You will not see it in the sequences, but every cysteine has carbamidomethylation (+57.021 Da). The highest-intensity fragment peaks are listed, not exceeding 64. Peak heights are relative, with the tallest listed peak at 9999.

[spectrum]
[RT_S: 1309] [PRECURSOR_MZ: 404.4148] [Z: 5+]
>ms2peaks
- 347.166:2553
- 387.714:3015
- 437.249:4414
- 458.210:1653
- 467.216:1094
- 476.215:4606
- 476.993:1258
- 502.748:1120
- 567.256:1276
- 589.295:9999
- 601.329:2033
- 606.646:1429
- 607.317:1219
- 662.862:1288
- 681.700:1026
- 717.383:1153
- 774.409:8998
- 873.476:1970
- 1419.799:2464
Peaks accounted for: 347.166 -> y(3)+, 387.714 -> y(7)++, 437.249 -> y(8)++, 476.215 -> y(4)+, 567.256 -> b(6)+, 589.295 -> y(5)+, 601.329 -> y(12)++, 606.646 -> y(18)+++, 717.383 -> y(6)+, 774.409 -> y(7)+, 873.476 -> y(8)+
Proposed peptide: LSGGDHIHAGTVVGKLEGDR
Certainty: 0.90
Competing matches: none in contention
Calculated monoisotopic mass: 2017.0341 Da
Precursor mass error: +1.7 ppm
Bond coverage: 9 of 19
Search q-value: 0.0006
Protein's organism: Arabidopsis thaliana
Precursor neutral mass: 2017.038 Da

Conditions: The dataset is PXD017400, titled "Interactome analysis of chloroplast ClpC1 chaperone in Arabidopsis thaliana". organism=Arabidopsis thaliana. The sample: material: rosette leaf, StrepTactin affinity eluate. Protein cleavage by trypsin. The mass spectrometer used for acquisition was Q Exactive.